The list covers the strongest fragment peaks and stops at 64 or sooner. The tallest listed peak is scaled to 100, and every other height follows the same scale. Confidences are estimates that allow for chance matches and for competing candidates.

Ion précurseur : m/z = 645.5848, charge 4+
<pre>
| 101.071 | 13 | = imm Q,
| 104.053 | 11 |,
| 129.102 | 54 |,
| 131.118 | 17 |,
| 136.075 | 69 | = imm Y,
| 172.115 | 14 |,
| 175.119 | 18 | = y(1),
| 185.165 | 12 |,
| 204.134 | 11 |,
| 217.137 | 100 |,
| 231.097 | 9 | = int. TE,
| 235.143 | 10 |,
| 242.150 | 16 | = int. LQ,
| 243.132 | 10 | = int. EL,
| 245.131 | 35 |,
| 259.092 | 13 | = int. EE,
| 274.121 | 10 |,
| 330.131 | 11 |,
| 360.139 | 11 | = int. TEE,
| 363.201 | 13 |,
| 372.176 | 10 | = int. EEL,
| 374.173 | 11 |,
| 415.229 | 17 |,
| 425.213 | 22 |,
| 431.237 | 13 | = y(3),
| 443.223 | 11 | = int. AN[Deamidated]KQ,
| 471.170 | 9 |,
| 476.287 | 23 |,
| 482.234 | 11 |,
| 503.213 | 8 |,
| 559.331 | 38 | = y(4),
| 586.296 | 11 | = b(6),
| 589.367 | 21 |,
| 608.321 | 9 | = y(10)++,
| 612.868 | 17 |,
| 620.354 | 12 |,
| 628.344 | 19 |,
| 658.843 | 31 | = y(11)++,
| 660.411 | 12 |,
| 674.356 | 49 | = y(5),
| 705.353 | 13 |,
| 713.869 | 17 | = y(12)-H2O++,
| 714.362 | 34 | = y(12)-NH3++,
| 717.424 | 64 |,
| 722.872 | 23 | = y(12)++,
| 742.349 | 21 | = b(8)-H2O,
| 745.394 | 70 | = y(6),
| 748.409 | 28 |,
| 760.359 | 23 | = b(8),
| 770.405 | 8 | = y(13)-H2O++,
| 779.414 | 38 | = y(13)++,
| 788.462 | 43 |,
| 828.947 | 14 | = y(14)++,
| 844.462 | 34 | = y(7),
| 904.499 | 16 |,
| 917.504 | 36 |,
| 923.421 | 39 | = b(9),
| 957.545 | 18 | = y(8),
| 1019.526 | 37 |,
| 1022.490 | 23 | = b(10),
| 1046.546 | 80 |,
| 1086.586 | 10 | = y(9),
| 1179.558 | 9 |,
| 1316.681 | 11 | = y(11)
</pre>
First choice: KQGGSQSSYVLQTEELVAN[Deamidated]KQQR (99%)
Modifications: deamidation on N19; Elemental formula: C108H179N33O40; Calculated monoisotopic mass: 2578.2987 Da; Protein match: Semenogelin-1 (SEMG1, P04279); Location: 186-208; Measured neutral mass: 2578.310 Da; Residues the ladder does not order: K1-Q6

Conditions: The sample was sourced from Homo sapiens. The sample: material: ejaculated spermatozoa. Peptides were generated by digestion with trypsin. Fragmentation was done with HCD.